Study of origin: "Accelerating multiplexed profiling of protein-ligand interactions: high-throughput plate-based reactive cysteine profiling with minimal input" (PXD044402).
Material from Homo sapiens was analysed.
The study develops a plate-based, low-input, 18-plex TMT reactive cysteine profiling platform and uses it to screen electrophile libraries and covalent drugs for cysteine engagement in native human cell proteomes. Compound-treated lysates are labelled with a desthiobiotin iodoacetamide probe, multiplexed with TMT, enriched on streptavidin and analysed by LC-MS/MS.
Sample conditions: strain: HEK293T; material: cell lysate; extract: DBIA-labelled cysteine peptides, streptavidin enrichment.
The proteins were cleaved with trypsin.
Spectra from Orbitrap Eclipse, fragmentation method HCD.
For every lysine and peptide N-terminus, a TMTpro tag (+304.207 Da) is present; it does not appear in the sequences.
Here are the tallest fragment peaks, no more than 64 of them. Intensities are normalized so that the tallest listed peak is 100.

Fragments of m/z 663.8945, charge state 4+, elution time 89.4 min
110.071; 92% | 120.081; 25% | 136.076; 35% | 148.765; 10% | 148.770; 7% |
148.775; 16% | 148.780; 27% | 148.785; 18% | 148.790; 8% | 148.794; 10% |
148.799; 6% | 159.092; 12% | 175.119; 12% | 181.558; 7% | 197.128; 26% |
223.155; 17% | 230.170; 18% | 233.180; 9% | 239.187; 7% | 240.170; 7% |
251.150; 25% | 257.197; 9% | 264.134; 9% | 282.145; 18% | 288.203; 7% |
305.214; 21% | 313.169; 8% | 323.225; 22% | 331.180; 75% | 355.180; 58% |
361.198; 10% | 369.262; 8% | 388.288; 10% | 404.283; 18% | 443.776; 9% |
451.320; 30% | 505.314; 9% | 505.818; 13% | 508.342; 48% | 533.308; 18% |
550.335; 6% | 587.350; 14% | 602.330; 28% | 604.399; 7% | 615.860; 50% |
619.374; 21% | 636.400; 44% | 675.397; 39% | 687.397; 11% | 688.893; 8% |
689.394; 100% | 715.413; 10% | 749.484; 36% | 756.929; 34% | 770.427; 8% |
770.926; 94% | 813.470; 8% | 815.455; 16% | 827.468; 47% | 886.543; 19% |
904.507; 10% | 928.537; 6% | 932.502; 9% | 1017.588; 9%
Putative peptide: KWSYGFYLIHLQGK (0.99)
Molecular formula: C110[13C]21H197N23[15N]6O28
Monoisotopic mass: 2651.5409 Da
Precursor mass error: +3.0 ppm
Precursor neutral mass: 2651.549 Da
Order taken from the database: W2-S3
Peaks accounted for: y1 = 451.32 | y2 = 508.34 | y3 = 636.40 | y4 = 749.48 | y5 = 886.54 | y5(2+) = 443.78 | b1(2+) = 369.26 | b3(2+) = 505.82 | b4(2+) = 587.35 | b5(2+) = 615.86 | b6(2+) = 689.39 | b7(2+) = 770.93 | b8(2+) = 827.47 | y3-NH3 = 619.37 | IH-CO internal = 223.16 | IH internal = 251.15 | immonium H = 110.07 | immonium F = 120.08 | immonium Y = 136.08 | immonium W = 159.09 | intact tag = 305.21